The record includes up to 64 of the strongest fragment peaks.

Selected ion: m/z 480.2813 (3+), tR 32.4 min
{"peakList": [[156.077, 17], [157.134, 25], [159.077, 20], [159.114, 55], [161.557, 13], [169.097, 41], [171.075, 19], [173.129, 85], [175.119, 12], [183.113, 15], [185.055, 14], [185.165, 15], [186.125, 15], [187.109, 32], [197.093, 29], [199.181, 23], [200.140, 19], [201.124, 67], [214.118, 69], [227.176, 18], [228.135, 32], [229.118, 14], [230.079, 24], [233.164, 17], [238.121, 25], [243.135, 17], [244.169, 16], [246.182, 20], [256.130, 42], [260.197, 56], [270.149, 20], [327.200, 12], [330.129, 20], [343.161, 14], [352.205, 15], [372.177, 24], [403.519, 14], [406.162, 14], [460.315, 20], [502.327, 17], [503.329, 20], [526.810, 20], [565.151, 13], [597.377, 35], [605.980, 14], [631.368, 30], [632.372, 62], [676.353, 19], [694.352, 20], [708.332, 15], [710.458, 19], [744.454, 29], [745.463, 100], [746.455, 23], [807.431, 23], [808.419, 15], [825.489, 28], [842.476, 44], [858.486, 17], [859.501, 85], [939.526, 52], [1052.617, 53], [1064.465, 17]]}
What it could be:
1. LSSVLNDIHTIVK - 99%
Modifications: none | Calculated mass: 1437.8191 Da | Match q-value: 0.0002 | Precursor neutral mass: 1437.822 Da | Residues whose order the peaks leave open: L1-S2, S3-V4, T10-I11, V12-K13
Fragment assignments: 173.129 [a2]; 201.124 [b2]; 1052.617 [y9]; 939.526 [y8]; 842.476 [b8]; 597.377 [y5]; 825.489 [y7]; 246.182 [y2]; 526.810 [y9++]; 460.315 [y4]; 270.149 [b3-H2O]; 710.458 [y6]; 183.113 [b2-H2O]; 343.161 [int LND]

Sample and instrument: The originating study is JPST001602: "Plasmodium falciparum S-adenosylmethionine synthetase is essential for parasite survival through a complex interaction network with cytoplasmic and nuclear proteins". The proteins were cleaved with trypsin. The technique used to fragment the peptides was HCD.